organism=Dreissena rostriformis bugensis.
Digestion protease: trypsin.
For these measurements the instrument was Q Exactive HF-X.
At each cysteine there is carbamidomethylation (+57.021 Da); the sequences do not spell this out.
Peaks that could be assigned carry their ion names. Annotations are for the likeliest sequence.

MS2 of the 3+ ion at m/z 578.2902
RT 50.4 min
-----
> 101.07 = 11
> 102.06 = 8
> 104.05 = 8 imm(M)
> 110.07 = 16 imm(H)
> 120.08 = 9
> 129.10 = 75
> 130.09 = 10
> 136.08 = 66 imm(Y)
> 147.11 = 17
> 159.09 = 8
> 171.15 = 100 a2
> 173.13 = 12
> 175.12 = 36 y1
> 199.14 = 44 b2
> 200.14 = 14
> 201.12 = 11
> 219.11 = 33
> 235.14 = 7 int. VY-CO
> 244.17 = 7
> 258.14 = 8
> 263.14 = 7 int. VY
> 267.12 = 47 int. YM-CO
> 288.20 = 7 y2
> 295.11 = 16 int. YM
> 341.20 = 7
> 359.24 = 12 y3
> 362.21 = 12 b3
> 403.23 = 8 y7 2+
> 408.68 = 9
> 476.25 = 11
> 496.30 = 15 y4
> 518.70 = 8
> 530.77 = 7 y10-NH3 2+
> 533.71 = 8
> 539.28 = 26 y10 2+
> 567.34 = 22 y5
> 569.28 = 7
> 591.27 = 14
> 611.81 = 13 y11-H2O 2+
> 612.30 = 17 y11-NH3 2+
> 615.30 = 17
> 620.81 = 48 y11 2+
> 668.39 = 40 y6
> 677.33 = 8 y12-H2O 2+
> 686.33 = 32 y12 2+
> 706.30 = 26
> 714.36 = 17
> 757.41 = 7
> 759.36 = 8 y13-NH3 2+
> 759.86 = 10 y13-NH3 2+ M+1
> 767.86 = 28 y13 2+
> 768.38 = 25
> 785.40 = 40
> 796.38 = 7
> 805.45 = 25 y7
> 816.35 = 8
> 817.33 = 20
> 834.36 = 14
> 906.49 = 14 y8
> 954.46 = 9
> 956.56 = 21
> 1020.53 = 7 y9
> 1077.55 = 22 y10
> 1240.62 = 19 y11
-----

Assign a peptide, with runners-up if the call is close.
1. VVYMYGNTHTAHALR (99%)
Probably co-isolated: KLEEDVAIQDDSNQK [z=3] - y1 147.11, y4 476.25, y5 591.27, b5 615.30, y6 706.30, b6 714.36, b7 785.40, y7 834.36